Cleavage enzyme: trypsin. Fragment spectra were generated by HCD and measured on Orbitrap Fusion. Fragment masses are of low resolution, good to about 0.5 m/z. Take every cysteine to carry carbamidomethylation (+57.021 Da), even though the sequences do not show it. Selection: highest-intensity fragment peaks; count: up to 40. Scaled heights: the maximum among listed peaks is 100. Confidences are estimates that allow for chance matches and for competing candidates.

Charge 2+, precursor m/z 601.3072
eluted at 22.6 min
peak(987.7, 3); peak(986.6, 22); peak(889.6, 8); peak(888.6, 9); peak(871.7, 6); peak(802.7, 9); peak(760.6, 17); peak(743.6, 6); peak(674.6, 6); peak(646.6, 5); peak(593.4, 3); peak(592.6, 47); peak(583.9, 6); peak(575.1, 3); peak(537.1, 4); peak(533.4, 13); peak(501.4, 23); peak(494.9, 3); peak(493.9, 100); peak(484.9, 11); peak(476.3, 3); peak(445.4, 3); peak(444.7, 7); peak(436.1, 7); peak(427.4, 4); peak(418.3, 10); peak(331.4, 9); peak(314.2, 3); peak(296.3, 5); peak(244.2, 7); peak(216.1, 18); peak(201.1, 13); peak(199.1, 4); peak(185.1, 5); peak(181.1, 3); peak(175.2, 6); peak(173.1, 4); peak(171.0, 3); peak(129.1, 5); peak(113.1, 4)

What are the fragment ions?
244.2 (y2); 331.4 (y3); 674.6 (y6); 802.7 (y7); 445.4 (y8(2+)); 986.6 (y9); 493.9 (y9(2+)); 216.1 (b2); 314.2 (y3-NH3); 427.4 (y4-NH3); 484.9 (y9-H2O(2+)); 199.1 (b2-NH3); 296.3 (b3-NH3); 592.6 (p-H2O(2+)); 987.7 (y9 isotope)

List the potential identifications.
* TNPSQETLSPK (99%)